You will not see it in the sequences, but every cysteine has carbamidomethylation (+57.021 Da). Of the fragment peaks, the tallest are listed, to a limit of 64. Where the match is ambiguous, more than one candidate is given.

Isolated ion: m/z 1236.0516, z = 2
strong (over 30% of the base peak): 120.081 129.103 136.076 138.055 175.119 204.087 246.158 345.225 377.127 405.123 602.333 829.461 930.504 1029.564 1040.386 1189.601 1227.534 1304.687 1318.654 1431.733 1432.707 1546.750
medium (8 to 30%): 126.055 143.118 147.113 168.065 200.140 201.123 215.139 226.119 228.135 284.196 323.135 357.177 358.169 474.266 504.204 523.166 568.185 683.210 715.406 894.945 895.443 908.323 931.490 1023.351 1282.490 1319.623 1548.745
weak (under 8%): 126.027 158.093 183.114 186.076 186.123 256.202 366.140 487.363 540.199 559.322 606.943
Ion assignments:
y1 +R: 175.12
y2 +A: 246.16
y3 +V: 345.23
y4 +E: 474.27
y5 +Q: 602.33
y6 +L: 715.41
y7 +N: 829.46
y8 +T: 930.50
y9 +V: 1029.56
y10 +C: 1189.60
y11 +E: 1318.65
y12 +L: 1431.73
y13 +D: 1546.75
y15^2+ +NK: 894.95
b3 +CN[Ammonia-loss]F: 405.12
b4 +Y: 568.19
b5 +D: 683.21
b8 +NKD: 1040.39
b10 +LE: 1282.49
y1-NH3: 158.09
b7-NH3: 908.32
b8-NH3: 1023.35
a3: 377.13
p-NH3^2+: 1227.53
internal VT-H2O: 183.11
internal NL-CO: 200.14
internal VT: 201.12
internal NL: 228.14
internal QEV: 357.18
imm F: 120.08
imm Y: 136.08
Plausible peptides:
1. CN[Ammonia-loss]FYDNKDLECVTNLQEVAR | medium
Neutral mass: 2470.089 Da

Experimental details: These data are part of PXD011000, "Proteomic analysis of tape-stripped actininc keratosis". Sample from Homo sapiens. Conditions of this sample: material: skin stratum corneum (tape strip); clinical group: actinic keratosis lesion. The peptides result from digestion with trypsin. Peptides were fragmented with HCD and the spectra were recorded on Q Exactive.